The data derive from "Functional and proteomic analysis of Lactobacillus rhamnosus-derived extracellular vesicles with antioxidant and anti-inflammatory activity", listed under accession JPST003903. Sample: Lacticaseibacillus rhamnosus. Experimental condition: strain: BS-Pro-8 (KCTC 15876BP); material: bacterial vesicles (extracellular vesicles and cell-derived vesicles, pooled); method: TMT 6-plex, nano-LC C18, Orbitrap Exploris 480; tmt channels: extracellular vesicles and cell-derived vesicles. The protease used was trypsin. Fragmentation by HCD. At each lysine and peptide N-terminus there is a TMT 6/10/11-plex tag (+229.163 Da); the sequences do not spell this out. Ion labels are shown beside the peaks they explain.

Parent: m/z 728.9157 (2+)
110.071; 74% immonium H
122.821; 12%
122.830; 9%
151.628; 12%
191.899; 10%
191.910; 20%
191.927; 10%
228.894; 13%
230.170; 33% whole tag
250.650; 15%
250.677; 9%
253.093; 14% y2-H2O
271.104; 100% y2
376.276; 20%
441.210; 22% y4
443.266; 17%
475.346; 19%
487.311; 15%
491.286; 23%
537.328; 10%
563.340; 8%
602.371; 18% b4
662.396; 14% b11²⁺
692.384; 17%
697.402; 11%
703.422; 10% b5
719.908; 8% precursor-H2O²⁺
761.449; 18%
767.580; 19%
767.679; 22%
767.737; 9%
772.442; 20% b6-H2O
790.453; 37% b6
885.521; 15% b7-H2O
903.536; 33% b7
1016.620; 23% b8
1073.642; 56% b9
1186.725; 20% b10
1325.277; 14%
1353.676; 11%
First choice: STLATSIIGLHD
Confidence: high
Close rivals: none close
Formula: C61[13C]4H110N15[15N]O21
Calculated monoisotopic mass: 1455.8136 Da
Precursor mass error: +2.2 ppm
Share of listed intensity explained: 59%
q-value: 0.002
Species: Lacticaseibacillus rhamnosus
Observed mass: 1455.817 Da